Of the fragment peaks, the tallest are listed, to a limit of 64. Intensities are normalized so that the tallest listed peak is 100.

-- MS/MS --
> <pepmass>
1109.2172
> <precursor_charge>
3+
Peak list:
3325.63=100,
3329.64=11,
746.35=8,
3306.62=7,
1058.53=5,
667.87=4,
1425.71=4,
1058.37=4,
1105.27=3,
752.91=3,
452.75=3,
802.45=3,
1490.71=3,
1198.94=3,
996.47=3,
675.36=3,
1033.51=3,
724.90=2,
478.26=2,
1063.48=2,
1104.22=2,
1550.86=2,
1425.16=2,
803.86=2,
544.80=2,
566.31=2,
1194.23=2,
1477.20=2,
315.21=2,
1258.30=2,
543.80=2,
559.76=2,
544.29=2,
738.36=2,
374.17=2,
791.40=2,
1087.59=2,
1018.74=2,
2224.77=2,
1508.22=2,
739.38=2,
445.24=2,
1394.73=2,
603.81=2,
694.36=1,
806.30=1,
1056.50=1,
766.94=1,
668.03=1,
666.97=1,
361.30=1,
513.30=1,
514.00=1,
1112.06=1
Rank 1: GAVLHSEPLTVMVLTATDPFEYESPEHEVK
Probability correct: 0.60
Measured neutral mass: 3324.630 Da
Fragment matches: 452.75 (b(9)++), 543.80 (b(11)-H2O++), 667.87 (b(13)++), 694.36 (b(7)), 738.36 (y(6)), 791.40 (b(8)), 996.47 (y(17)++), 1033.51 (y(27)+++), 1490.71 (y(12)), 3325.63 (prec)

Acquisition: Species of origin: Mus musculus. Experimental condition: material: sperm from caudal epididymis; time: 8 weeks old; multiplexed genotypes: Tmem232 knockout and wild type. Enzyme used for proteolysis: trypsin. The instrument in this experiment was timsTOF Pro. Processing: isotope clusters collapsed and converted to charge 1; other peaks left as measured.